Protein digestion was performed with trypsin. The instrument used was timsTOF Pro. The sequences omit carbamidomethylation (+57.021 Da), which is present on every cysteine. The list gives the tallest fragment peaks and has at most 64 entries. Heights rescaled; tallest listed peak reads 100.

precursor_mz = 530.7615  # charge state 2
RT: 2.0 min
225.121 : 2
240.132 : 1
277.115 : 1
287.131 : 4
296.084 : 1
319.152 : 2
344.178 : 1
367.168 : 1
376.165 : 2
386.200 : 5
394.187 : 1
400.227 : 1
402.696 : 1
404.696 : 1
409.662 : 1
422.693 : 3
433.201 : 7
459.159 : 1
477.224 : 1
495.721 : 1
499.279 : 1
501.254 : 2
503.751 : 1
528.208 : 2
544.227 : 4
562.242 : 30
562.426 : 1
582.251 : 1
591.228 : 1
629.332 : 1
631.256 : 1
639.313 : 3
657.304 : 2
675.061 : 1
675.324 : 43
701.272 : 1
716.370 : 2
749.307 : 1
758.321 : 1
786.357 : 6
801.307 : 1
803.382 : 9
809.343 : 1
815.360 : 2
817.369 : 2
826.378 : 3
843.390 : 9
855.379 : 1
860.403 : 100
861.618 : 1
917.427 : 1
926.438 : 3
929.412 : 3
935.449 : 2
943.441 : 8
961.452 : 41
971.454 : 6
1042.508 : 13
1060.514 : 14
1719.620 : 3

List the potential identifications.
VTGQIENDGK
Chance of being right: 99%

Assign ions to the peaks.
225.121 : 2 ?
240.132 : 1 b3-18
277.115 : 1 ?
287.131 : 4 internal TGQ
296.084 : 1 ?
319.152 : 2 ?
344.178 : 1 ?
367.168 : 1 ?
376.165 : 2 ?
386.200 : 5 b4
394.187 : 1 ?
400.227 : 1 ?
402.696 : 1 ?
404.696 : 1 ?
409.662 : 1 ?
422.693 : 3 ?
433.201 : 7 y4
459.159 : 1 ?
477.224 : 1 ?
495.721 : 1 ?
499.279 : 1 b5
501.254 : 2 ?
503.751 : 1 ?
528.208 : 2 ?
544.227 : 4 y5-18
562.242 : 30 y5
562.426 : 1 ?
582.251 : 1 ?
591.228 : 1 ?
629.332 : 1 ?
631.256 : 1 ?
639.313 : 3 ?
657.304 : 2 ?
675.061 : 1 ?
675.324 : 43 y6
701.272 : 1 ?
716.370 : 2 ?
749.307 : 1 ?
758.321 : 1 ?
786.357 : 6 y7-17
801.307 : 1 ?
803.382 : 9 y7
809.343 : 1 ?
815.360 : 2 ?
817.369 : 2 ?
826.378 : 3 ?
843.390 : 9 ?
855.379 : 1 ?
860.403 : 100 y8
861.618 : 1 ?
917.427 : 1 ?
926.438 : 3 ?
929.412 : 3 ?
935.449 : 2 ?
943.441 : 8 y9-18
961.452 : 41 y9
971.454 : 6 ?
1042.508 : 13 ?
1060.514 : 14 prec
1719.620 : 3 ?

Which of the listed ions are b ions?
b4 and b5.